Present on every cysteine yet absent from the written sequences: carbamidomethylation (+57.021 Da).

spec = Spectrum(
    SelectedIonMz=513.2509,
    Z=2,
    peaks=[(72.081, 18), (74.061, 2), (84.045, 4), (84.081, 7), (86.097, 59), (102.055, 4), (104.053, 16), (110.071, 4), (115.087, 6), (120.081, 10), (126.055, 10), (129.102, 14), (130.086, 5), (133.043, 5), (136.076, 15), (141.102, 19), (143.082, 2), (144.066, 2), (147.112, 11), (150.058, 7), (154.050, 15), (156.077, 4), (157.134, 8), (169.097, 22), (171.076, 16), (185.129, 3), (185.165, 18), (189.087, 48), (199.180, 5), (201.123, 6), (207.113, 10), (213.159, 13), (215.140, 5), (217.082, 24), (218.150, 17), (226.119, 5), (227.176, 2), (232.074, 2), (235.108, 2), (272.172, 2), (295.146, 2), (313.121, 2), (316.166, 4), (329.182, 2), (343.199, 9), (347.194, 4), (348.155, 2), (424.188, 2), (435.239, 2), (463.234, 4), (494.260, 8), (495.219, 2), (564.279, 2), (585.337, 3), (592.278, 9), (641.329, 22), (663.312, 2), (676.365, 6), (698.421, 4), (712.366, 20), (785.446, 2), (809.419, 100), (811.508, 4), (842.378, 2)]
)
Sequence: SEPAFFEAK
Conf.: 0.99
Mods: none; Formula: C48H68N10O15; Monoisotopic mass: 1024.4866 Da; Error: +0.7 ppm; Matched intensity: 56%; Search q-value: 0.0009; Order not fixed by the main ion series: S1-E2
Peak identities: 147.112 y1; 218.150 y2; 347.194 y3; 494.260 y4; 641.329 y5; 712.366 y6; 809.419 y7; 217.082 b2; 129.102 y1-H2O; 130.086 y1-NH3; 201.123 y2-NH3; 329.182 y3-H2O; 189.087 a2; 141.102 int. PA-CO; 169.097 int. PA; 295.146 int. FF; 316.166 int. PAF; 348.155 int. FEA; 424.188 int. FFE; 463.234 int. PAFF; 592.278 int. PAFFE; 663.312 int. PAFFEA; 84.045 immonium E-H2O; 84.081 immonium K-NH3; 102.055 immonium E; 120.081 immonium F

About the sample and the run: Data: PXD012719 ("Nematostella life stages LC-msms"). Biological source: Nematostella vectensis. Enzymatic digestion was performed using trypsin. Data were collected on Q Exactive. Processing: isotope clusters collapsed and converted to charge 1; other peaks left as measured.